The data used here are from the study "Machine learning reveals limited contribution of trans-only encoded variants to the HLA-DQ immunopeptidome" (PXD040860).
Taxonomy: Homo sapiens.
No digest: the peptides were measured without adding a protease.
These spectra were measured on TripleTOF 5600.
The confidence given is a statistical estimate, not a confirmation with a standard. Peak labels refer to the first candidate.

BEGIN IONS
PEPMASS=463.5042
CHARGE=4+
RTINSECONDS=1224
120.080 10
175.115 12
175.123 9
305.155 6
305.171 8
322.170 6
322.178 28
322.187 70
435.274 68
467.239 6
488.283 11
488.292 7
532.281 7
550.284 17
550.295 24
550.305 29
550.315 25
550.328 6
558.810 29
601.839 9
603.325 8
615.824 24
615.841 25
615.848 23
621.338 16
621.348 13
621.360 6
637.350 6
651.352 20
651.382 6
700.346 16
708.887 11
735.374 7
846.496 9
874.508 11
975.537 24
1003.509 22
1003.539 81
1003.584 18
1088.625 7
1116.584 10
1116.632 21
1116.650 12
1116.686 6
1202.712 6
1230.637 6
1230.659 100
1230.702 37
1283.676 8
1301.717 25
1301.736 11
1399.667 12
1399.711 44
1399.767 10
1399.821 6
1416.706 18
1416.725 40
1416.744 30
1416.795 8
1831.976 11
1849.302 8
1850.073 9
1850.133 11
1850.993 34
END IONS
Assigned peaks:
175.115	y1 +R
322.187	y2 +F
435.274	y3 +L
550.295	y4 +D
621.338	y5 +A
735.374	y6 +N
874.508	b7
1003.539	b8 +E
1116.632	b9 +L
558.810	b9(2+)
1230.659	b10 +N
615.841	b10(2+)
1301.717	b11 +A
651.352	b11(2+)
1416.725	b12 +D
708.887	b12(2+)
305.155	y2-NH3
532.281	y4-H2O
603.325	y5-H2O
1283.676	b11-H2O
1399.711	b12-NH3
700.346	b12-NH3(2+)
846.496	a7
975.537	a8
1088.625	a9
1850.993	precursor
120.080	immonium F
Matches: {"ITRARFEELNADLFR": 0.99}
Precursor mass error: +4.2 ppm | Matched intensity: 60% | Bond coverage: 8 of 14 | Precursor neutral mass: 1849.988 Da | Order not shown by the fragments: I1-E7